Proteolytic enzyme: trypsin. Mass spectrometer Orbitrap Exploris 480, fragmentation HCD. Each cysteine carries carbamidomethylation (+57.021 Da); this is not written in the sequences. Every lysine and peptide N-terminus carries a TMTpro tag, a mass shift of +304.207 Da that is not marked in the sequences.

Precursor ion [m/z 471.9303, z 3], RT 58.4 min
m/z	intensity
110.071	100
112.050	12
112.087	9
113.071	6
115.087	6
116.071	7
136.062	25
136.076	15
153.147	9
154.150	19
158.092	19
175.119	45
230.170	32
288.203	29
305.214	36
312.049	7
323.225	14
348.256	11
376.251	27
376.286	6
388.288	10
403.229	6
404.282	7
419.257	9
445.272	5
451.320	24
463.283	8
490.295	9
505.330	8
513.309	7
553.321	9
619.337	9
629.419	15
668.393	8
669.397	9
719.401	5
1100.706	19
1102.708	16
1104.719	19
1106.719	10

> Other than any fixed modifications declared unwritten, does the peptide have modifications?
No modifications to list.

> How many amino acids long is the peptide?
It contains 9 residues.

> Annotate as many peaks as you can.
* 110.071 = Imm-H
* 112.087 = Imm-R-NH3
* 158.092 = y1-NH3
* 175.119 = y1
* 288.203 = y2
* 305.214 = intact tag
* 419.257 = b1
* 490.295 = b2
* 553.321 = y4
* 619.337 = b3

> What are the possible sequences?
NAELEHQLR (almost certain, 99%)

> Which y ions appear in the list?
y1, y2 and y4.

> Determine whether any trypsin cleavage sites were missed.
None present.

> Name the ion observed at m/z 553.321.
m/z 553.321 is assigned as y4, that is, the last 4 residues (HQLR), charge 1+.